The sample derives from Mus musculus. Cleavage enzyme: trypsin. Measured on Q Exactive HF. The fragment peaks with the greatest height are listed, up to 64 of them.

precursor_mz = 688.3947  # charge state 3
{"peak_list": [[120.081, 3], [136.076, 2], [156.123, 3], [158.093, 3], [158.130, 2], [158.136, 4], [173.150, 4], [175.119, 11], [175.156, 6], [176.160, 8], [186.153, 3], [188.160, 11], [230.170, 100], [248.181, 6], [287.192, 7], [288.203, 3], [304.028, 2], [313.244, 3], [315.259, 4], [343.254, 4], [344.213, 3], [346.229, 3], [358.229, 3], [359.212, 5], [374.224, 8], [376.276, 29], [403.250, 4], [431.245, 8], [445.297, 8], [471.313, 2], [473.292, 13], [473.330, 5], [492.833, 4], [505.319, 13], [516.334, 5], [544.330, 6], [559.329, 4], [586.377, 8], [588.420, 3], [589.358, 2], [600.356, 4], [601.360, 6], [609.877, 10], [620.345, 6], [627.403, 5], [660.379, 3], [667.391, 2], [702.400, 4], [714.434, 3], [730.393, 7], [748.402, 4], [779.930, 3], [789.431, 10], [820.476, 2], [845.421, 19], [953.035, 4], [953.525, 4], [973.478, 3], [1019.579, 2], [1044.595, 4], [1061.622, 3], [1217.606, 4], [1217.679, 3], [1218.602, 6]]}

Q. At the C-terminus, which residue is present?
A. Lysine, written K.

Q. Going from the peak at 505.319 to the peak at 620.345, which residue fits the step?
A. It works out to 115.026, which fits aspartate (D) (residue mass 115.027).

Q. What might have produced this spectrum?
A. [TMT6plex]-GGSLGEN[Deamidated]QIK[TMT6plex]DEK[TMT6plex] (confidence 0.99)

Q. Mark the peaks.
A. intact tag at 230.170; b1 at 287.192; b2 at 344.213; y1 at 376.276; a3 at 403.250; b3 at 431.245; y2 at 505.319; a4 at 516.334; b4 at 544.330; internal-IK[TMT6plex]D at 586.377; y6^2+ at 609.877; y3 at 620.345; y7^2+ at 667.391; a6 at 702.400; internal-N[Deamidated]QIK[TMT6plex] at 714.434; b6 at 730.393; b11^2+ at 779.930; b7 at 845.421; b8 at 973.478

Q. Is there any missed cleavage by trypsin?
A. 1, C-terminal to K10.

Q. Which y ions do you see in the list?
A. y1, y2, y3, y6 and y7.

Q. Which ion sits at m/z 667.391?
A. The ion at m/z 667.391 is y7^2+, corresponding to the last 7 residues (NQIKDEK), charge 2+.